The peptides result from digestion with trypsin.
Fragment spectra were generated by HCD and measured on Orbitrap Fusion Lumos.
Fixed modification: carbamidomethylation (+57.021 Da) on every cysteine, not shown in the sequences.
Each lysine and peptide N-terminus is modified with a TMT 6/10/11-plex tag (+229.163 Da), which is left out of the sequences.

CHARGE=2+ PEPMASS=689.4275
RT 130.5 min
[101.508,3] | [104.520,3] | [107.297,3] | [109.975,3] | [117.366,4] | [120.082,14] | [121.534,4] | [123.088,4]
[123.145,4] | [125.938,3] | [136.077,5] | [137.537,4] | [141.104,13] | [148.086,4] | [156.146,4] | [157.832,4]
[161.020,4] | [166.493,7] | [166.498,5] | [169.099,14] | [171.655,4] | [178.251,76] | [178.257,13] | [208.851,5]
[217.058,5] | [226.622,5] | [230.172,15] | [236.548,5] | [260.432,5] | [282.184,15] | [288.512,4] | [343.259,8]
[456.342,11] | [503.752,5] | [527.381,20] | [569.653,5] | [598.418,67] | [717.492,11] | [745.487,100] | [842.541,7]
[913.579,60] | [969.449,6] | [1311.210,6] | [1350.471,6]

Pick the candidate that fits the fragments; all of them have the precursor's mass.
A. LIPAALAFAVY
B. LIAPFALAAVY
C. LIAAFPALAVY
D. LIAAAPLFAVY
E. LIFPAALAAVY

Select C (LIAAFPALAVY). The number of matched b and y ions is 2 for A, 4 for B, 7 for C, 4 for D and 3 for E.

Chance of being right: 99%
Peak annotations: b1 = 343.26, b2 = 456.34, b3 = 527.38, b4 = 598.42, b5 = 745.49, b6 = 842.54, b7 = 913.58, a5 = 717.49, int(PA-CO) = 141.10, int(PA) = 169.10, int(PAL) = 282.18, immonium F = 120.08, immonium Y = 136.08, whole tag = 230.17